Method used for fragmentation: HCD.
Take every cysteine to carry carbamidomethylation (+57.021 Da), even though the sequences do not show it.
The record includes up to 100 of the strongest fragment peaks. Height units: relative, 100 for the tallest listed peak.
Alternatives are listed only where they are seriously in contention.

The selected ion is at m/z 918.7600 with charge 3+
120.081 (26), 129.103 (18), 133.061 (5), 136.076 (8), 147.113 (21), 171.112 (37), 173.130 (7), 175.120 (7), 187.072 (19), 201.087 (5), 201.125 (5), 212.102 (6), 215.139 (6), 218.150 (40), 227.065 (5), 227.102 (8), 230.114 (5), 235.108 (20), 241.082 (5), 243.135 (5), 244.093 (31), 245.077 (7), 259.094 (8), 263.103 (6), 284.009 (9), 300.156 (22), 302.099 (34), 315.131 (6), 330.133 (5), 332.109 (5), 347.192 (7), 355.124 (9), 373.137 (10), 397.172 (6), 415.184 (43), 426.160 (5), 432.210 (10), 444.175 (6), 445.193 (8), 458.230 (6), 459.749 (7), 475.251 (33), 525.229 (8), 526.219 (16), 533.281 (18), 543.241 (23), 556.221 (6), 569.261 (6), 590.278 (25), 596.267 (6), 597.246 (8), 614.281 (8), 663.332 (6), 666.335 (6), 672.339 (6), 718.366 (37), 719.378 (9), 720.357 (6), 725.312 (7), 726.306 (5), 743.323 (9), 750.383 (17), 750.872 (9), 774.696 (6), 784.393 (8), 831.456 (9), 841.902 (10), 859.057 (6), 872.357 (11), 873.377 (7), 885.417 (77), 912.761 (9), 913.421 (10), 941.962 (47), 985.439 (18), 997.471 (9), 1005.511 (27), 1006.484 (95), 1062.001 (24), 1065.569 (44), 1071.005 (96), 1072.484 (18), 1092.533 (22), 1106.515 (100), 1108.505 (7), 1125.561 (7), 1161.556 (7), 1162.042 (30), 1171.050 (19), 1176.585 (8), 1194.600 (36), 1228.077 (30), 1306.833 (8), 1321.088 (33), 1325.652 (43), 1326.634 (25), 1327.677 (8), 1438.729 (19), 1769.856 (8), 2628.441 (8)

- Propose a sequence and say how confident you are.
  * LGEDQAEEISDELMEFSLKDQEAK (99%)

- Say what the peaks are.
  immonium F (120.08), y1-H2O (129.10), y1 (147.11), b2 (171.11), GE internal (187.07), AE internal (201.09), y2-NH3 (201.13), EI-CO internal (215.14), y2 (218.15), ED-H2O internal (227.07), FS internal (235.11), EE-H2O internal (241.08), EI internal (243.14), DQ internal (244.09), ED internal (245.08), EE internal (259.09), b3 (300.16), GED internal (302.10), DQA internal (315.13), AEE internal (330.13), SDE internal (332.11), y3 (347.19), EDQ-H2O internal (355.12), EDQ internal (373.14), b4-H2O (397.17), b4 (415.18), EDQA internal (444.18), EISD internal (445.19), y4-NH3 (458.23), y8++ (459.75), y4 (475.25), b5-H2O (525.23), b5-NH3 (526.22), y9++ (533.28), b5 (543.24), y5 (590.28), b6-H2O (596.27), b6-NH3 (597.25), b6 (614.28), y11++ (663.33), y6 (718.37), b7-H2O (725.31), b7-NH3 (726.31), b7 (743.32), y13++ (784.39), y7 (831.46), y14++ (841.90), b8 (872.36), y15++ (885.42), precursor-H2O+++ (912.76), y16++ (941.96), b9 (985.44), y17-H2O++ (997.47), y17++ (1006.48), y18-H2O++ (1062.00), y9 (1065.57), y18++ (1071.01), b10 (1072.48), y19++ (1106.52), y20-H2O++ (1161.56), y20-NH3++ (1162.04), y10-H2O (1176.59), y10 (1194.60), y21++ (1228.08), y23++ (1321.09), y11 (1325.65), y12 (1438.73), y15 (1769.86)

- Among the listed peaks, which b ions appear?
  b2, b3, b4, b5, b6, b7, b8, b9 and b10.

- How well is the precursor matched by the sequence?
  The theoretical value, m/z 918.7603, yields a relative error of -0.3 ppm.